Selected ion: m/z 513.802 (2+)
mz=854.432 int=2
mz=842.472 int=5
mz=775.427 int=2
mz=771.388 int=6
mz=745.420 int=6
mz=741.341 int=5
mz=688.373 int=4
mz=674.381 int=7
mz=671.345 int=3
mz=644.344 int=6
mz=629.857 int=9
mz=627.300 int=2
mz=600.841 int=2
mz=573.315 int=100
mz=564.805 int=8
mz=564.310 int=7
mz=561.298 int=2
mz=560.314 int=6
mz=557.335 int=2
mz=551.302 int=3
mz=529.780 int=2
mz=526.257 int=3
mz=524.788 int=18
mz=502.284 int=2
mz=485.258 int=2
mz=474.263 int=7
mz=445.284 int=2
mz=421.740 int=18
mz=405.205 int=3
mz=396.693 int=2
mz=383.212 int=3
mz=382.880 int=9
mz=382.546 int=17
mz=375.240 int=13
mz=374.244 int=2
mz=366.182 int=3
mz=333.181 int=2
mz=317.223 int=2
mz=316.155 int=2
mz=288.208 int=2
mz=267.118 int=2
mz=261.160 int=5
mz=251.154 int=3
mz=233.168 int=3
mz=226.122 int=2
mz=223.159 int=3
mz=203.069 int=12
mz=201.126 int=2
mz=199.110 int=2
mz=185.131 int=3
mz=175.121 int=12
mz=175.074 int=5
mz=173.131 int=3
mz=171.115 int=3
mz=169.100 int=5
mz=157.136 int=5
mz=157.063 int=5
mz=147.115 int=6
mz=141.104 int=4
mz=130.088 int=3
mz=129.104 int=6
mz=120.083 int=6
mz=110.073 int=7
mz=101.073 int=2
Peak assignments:
y1+ +K: 147.115
y3+ +VA: 317.223
y5+ +ED: 561.298
y6+ +L: 674.381
y7+ +A: 745.420
y8+ +P: 842.472
y8++: 421.740
b2+ +IA: 185.131
y1-H2O+: 129.104
y1-NH3+: 130.088
y2-NH3+: 201.126
a2+: 157.136
Candidates:
1. IAPALEDVAK: 90%
Molecular formula: C46H79N11O15
Cleavages seen: 6 of 9
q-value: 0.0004
Observed mass: 1025.589 Da
Order not shown by the fragments: I1-A2, E6-D7, V8-A9
Probably co-isolated: VEHFNNLQDALNK, 3+, precursor 514.60. Ions: y2+ 261.160, b3+ 366.182, y3+ 374.244, y4+ 445.284, y5+ 560.314, b5+ 627.300, y6+ 688.373, b6+ 741.341, b7+ 854.432

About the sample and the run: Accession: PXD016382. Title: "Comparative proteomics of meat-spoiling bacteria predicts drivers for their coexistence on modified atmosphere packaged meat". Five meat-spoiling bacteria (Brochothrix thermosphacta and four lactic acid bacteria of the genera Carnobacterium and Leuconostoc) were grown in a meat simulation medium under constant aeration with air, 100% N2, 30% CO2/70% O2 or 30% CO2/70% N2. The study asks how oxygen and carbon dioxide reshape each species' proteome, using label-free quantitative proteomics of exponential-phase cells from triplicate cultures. Sample details: material: bacterial cells; medium: meat simulation medium; time: exponential growth phase. Digested with trypsin. Acquired on Q Exactive HF-X with HCD.